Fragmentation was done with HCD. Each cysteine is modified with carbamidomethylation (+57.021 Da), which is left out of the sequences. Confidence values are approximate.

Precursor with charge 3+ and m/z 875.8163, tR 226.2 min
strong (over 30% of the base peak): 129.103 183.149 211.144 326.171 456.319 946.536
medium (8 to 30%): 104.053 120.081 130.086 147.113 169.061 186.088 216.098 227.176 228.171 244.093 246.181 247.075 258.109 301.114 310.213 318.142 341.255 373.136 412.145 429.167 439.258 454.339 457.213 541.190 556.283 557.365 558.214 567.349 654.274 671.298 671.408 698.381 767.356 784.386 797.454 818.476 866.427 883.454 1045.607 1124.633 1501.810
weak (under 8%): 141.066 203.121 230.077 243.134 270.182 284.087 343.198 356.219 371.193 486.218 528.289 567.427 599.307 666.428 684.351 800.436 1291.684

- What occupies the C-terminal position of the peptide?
  Residue: lysine (K).

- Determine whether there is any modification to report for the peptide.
  Negative.

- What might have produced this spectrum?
  ANDQELLVKIPLDMVAGFNTPLVK (99%)

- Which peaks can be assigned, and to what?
  104.053 is immonium M, 120.081 is immonium F, 129.103 is y1-H2O, 130.086 is y1-NH3, 147.113 is y1, 169.061 is b2-NH3, 183.149 is IP-CO internal, 186.088 is b2, 211.144 is IP internal, 216.098 is NT internal, 227.176 is LL internal, 228.171 is y2-H2O, 230.077 is ND internal, 243.134 is EL internal, 244.093 is DQ internal, 246.181 is y2, 247.075 is DM internal, 258.109 is QE internal, 270.182 is y5-H2O²⁺, 284.087 is b3-NH3, 301.114 is b3, 310.213 is PLV internal, 326.171 is PLD internal, 341.255 is y3-H2O, 356.219 is ELL internal, 371.193 is QEL internal, 373.136 is DQE internal, 412.145 is b4-NH3, 439.258 is IPLD internal, 454.339 is LLVK internal, 456.319 is y4, 457.213 is PLDM internal, 486.218 is DQEL internal, 541.190 is b5-NH3, 556.283 is PLDMV internal, 557.365 is y5, 558.214 is b5, 654.274 is b6-NH3, 671.298 is b6, 671.408 is y6, 767.356 is b7-NH3, 784.386 is b7, 818.476 is y7, 866.427 is b8-NH3, 883.454 is b8, 946.536 is y9, 1045.607 is y10, 1124.633 is b10, 1291.684 is y12, 1501.810 is y14

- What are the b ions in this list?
  b2, b3, b5, b6, b7, b8 and b10.